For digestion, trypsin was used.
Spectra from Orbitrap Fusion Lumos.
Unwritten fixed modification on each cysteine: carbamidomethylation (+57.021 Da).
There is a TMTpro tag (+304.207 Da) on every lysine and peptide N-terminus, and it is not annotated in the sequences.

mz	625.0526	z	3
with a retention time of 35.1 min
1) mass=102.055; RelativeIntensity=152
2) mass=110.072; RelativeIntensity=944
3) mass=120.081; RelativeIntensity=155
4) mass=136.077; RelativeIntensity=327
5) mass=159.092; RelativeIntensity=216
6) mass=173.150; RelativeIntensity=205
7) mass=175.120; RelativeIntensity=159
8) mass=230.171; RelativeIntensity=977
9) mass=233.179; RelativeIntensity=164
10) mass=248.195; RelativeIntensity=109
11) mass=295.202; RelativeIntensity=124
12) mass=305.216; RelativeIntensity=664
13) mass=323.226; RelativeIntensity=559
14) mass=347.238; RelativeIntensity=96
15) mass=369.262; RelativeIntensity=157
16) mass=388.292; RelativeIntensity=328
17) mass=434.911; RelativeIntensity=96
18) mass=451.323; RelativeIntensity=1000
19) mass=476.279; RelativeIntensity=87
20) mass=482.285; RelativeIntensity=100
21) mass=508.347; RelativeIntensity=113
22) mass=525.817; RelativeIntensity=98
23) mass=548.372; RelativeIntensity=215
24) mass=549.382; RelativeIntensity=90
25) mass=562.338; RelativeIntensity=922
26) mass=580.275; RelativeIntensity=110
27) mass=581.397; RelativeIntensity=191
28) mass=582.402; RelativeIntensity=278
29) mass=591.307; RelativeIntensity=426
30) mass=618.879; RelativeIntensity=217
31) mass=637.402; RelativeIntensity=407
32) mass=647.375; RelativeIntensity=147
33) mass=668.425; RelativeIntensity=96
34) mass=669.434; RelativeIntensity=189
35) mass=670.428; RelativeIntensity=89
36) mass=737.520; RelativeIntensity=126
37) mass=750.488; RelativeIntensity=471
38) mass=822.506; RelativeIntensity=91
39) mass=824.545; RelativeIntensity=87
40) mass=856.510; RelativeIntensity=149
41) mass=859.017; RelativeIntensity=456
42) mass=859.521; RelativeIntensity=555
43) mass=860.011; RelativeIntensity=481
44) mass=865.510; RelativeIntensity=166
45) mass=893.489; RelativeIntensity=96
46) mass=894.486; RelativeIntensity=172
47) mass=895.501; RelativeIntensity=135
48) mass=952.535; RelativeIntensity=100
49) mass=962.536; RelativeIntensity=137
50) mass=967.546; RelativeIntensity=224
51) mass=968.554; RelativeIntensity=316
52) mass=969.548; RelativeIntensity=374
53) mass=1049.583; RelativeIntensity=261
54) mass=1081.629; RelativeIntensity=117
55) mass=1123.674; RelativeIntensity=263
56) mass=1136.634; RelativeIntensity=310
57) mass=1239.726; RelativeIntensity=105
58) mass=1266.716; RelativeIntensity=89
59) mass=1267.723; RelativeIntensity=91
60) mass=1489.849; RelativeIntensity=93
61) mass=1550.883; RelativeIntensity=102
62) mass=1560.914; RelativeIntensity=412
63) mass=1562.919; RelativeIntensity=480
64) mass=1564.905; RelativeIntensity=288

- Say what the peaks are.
    159.092 imm W
  305.216 tag ion
  369.262 b(1)++
  451.323 y(1)
  562.338 b(5)++
  618.879 b(6)++
  637.402 y(2)
  737.520 b(1)
  750.488 y(3)
  824.545 b(2)
  865.510 y(4)
  952.535 y(5)
  1123.674 b(5)
  1136.634 y(7)

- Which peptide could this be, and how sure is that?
  1) KSPSDLWK: 0.99

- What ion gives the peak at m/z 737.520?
  m/z 737.520 is b(1): the first residue (K), charge 1+.